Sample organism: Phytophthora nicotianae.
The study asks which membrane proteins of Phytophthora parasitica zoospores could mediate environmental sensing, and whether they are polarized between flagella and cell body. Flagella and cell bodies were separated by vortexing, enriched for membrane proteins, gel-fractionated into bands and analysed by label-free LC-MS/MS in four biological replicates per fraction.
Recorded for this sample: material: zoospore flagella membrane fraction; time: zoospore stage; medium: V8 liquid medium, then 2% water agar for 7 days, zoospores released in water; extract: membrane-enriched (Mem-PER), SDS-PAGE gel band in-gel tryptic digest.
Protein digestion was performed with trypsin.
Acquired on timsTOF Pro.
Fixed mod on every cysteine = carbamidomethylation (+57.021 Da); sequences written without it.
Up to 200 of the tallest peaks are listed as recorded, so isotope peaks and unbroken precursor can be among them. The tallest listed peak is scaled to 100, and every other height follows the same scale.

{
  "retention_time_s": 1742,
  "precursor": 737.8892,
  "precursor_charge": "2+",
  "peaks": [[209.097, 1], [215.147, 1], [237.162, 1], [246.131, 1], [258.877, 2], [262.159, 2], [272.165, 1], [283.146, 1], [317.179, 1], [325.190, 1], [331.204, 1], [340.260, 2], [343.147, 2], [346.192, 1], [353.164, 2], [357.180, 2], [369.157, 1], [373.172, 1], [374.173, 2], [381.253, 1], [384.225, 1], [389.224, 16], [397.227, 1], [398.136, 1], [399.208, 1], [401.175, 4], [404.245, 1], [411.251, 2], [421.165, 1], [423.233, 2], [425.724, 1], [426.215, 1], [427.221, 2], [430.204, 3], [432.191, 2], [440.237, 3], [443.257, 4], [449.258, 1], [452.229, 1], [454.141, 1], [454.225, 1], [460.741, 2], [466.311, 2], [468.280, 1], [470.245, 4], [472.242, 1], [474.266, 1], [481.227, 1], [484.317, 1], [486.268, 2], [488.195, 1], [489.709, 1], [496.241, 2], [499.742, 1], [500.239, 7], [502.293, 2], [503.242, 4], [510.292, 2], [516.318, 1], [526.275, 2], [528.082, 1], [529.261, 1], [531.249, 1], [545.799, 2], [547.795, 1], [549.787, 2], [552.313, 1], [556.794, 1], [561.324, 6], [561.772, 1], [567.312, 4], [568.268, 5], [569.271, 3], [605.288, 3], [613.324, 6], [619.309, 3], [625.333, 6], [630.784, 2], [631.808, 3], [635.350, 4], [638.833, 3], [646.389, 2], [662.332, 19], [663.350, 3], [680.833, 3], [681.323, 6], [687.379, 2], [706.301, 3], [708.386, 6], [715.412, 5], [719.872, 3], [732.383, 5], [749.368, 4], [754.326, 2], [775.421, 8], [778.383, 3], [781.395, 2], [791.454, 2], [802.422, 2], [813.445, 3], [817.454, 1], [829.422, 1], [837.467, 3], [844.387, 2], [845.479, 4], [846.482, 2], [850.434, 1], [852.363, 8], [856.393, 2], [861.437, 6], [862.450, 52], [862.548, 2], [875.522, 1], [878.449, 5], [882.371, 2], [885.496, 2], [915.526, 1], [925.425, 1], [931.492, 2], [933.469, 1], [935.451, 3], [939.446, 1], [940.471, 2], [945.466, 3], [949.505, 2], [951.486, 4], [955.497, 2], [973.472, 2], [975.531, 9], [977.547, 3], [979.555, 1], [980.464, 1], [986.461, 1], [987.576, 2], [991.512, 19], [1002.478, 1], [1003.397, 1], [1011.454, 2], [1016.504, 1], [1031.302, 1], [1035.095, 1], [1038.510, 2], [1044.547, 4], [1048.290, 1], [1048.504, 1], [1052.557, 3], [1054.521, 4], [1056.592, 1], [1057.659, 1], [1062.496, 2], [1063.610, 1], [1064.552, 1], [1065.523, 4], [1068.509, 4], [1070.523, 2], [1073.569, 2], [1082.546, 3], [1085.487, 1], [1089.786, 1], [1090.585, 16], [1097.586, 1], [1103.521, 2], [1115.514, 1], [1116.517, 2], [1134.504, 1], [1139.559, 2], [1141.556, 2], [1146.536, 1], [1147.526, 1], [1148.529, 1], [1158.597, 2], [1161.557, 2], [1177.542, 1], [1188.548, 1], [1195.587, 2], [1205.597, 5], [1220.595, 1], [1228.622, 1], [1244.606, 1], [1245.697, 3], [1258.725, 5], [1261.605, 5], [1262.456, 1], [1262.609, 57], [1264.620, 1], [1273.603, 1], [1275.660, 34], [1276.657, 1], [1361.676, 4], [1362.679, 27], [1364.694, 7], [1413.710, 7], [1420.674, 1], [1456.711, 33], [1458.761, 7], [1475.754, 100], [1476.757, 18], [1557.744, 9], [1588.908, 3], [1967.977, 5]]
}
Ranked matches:
- IVGDDISICIAGNK - 99%
Modified residues: only the fixed ones | Calculated mass: 1473.7497 Da | Intensity explained: 23% | Cleavages seen: 9 of 13 | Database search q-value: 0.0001 | Measured neutral mass: 1473.764 Da | Order taken from the database: A11-K14
Fragment ions: 389.224 y(4), 472.242 a(5), 500.239 b(5), 502.293 y(5), 613.324 b(6), 631.808 y(12)^2, 662.332 y(6), 775.421 y(7), 813.445 b(8), 862.450 y(8), 973.472 b(9), 975.531 y(9), 1188.548 y(11)-NH3, 1205.597 y(11), 1244.606 y(12)-H2O, 1262.609 y(12), 1361.676 y(13)